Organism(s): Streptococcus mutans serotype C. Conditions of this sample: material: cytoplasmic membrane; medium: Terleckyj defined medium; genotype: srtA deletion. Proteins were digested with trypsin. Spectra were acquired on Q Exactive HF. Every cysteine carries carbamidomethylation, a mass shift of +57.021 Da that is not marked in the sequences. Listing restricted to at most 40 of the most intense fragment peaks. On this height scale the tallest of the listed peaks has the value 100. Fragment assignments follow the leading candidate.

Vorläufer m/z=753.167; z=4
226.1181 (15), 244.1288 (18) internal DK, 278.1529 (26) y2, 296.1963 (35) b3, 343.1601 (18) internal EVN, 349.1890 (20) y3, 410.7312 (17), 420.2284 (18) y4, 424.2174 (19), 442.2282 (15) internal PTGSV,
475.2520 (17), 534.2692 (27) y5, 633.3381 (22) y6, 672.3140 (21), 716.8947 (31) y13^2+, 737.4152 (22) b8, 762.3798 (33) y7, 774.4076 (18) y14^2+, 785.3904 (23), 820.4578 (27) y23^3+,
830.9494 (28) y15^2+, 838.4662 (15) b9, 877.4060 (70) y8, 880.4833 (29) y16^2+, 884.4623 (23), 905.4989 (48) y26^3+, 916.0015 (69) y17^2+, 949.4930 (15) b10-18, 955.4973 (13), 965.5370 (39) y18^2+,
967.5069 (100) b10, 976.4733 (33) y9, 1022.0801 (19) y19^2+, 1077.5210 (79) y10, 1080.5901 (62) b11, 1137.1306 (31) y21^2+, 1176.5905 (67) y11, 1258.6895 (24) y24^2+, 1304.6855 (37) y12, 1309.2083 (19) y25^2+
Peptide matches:
- VPVPTGSVTELVAVLDKKVTVDEVNAAMK	0.98
Modifications: none | Elemental formula: C133H229N33O43S | Bond coverage: 24 of 28 | Observed mass: 3008.639 Da | Residues whose order the peaks leave open: V1-V3, S7-V8, M28-K29